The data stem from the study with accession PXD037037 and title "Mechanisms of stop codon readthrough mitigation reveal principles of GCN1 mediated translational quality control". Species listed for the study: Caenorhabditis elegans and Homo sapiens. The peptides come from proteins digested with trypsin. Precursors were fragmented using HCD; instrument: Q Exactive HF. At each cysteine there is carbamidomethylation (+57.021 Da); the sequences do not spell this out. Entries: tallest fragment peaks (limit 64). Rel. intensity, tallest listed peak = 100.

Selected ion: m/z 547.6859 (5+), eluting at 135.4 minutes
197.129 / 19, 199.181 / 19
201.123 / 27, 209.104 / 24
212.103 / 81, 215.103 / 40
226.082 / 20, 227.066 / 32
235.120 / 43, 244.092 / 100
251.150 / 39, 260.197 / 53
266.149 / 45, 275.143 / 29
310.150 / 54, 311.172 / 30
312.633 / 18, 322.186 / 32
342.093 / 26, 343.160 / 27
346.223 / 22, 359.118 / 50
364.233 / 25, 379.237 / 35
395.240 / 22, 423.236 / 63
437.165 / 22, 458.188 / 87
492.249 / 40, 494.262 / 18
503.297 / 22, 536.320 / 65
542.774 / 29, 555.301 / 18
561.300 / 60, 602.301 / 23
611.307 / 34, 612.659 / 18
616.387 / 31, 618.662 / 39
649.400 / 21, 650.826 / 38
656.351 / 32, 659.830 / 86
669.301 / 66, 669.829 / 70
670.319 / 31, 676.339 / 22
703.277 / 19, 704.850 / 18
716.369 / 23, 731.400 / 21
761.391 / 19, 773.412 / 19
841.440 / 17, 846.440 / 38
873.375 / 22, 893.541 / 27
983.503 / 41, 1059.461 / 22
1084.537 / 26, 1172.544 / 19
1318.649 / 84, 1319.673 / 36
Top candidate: VDQDPNVITAHLIPHTHDDLGWIK
Estimated confidence: very strong
Calculated monoisotopic mass: 2733.3875 Da; Precursor error: +2.1 ppm; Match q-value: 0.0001; Precursor neutral mass: 2733.393 Da; Residues the ladder does not order: V1-D2, P5-V7, T9-A10, H11-L12, G21-W22, I23-K24
Identified fragments:
197.129 / 19 (n/a), 199.181 / 19 (n/a)
201.123 / 27 (n/a), 209.104 / 24 (n/a)
212.103 / 81 (n/a), 215.103 / 40 (b2+)
226.082 / 20 (n/a), 227.066 / 32 (n/a)
235.120 / 43 (n/a), 244.092 / 100 (n/a)
251.150 / 39 (n/a), 260.197 / 53 (y2+)
266.149 / 45 (n/a), 275.143 / 29 (n/a)
310.150 / 54 (internal TAH), 311.172 / 30 (internal PNV)
312.633 / 18 (n/a), 322.186 / 32 (internal AHL)
342.093 / 26 (n/a), 343.160 / 27 (b3+)
346.223 / 22 (n/a), 359.118 / 50 (internal DQD)
364.233 / 25 (internal HLI), 379.237 / 35 (n/a)
395.240 / 22 (n/a), 423.236 / 63 (internal ITAH)
437.165 / 22 (n/a), 458.188 / 87 (b4+)
492.249 / 40 (y8++), 494.262 / 18 (n/a)
503.297 / 22 (y4+), 536.320 / 65 (n/a)
542.774 / 29 (y9++), 555.301 / 18 (n/a)
561.300 / 60 (y14+++), 602.301 / 23 (y10-H2O++)
611.307 / 34 (y10++), 612.659 / 18 (n/a)
616.387 / 31 (y5+), 618.662 / 39 (y16+++)
649.400 / 21 (n/a), 650.826 / 38 (y11-H2O++)
656.351 / 32 (y17+++), 659.830 / 86 (y11++)
669.301 / 66 (n/a), 669.829 / 70 (n/a)
670.319 / 31 (n/a), 676.339 / 22 (n/a)
703.277 / 19 (internal PHTHDD), 704.850 / 18 (n/a)
716.369 / 23 (y12++), 731.400 / 21 (y6+)
761.391 / 19 (n/a), 773.412 / 19 (n/a)
841.440 / 17 (y14++), 846.440 / 38 (y7+)
873.375 / 22 (n/a), 893.541 / 27 (n/a)
983.503 / 41 (y8+), 1059.461 / 22 (n/a)
1084.537 / 26 (y9+), 1172.544 / 19 (n/a)
1318.649 / 84 (y11+), 1319.673 / 36 (n/a)